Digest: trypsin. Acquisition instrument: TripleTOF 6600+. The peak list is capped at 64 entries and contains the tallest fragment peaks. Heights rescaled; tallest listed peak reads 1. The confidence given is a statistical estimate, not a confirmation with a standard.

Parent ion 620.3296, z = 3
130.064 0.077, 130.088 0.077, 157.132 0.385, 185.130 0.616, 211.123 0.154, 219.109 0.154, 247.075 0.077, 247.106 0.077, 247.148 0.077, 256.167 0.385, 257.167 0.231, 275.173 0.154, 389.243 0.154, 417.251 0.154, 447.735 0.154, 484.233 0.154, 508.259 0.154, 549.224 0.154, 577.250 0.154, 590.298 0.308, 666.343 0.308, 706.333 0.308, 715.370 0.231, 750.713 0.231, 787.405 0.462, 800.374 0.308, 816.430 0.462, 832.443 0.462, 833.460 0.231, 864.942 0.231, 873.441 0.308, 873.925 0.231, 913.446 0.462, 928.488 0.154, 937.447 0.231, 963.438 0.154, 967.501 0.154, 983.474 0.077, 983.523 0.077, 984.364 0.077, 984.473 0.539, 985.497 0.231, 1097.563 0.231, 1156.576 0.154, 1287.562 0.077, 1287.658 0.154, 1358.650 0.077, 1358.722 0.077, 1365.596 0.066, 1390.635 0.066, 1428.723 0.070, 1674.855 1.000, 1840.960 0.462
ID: LATELERDVEISDIQK
ID confidence: confident, 99%
Could also be: none in contention
Mods: none
Molecular formula: C79H135N21O30
Monoisotopic mass: 1857.9684 Da
Mass error: -0.8 ppm
Share of listed intensity explained: 35%
Bond coverage: 8 of 15
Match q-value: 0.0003
Residues the ladder does not order: E4-L5, E6-D8, I11-I14, Q15-K16
Assigned peaks:
130.064 0.077 none, 130.088 0.077 y1-NH3, 157.132 0.385 a2, 185.130 0.616 b2, 211.123 0.154 none, 219.109 0.154 none, 247.075 0.077 none, 247.106 0.077 none, 247.148 0.077 none, 256.167 0.385 none, 257.167 0.231 none, 275.173 0.154 y2, 389.243 0.154 none, 417.251 0.154 none, 447.735 0.154 none, 484.233 0.154 none, 508.259 0.154 none, 549.224 0.154 none, 577.250 0.154 none, 590.298 0.308 none, 666.343 0.308 y11++, 706.333 0.308 none, 715.370 0.231 none, 750.713 0.231 none, 787.405 0.462 y13++, 800.374 0.308 none, 816.430 0.462 none, 832.443 0.462 y7, 833.460 0.231 none, 864.942 0.231 y15-NH3++, 873.441 0.308 y15++, 873.925 0.231 none, 913.446 0.462 none, 928.488 0.154 b8, 937.447 0.231 none, 963.438 0.154 none, 967.501 0.154 none, 983.474 0.077 none, 983.523 0.077 none, 984.364 0.077 none, 984.473 0.539 none, 985.497 0.231 none, 1097.563 0.231 none, 1156.576 0.154 b10, 1287.562 0.077 none, 1287.658 0.154 none, 1358.650 0.077 none, 1358.722 0.077 none, 1365.596 0.066 none, 1390.635 0.066 none, 1428.723 0.070 none, 1674.855 1.000 y14, 1840.960 0.462 none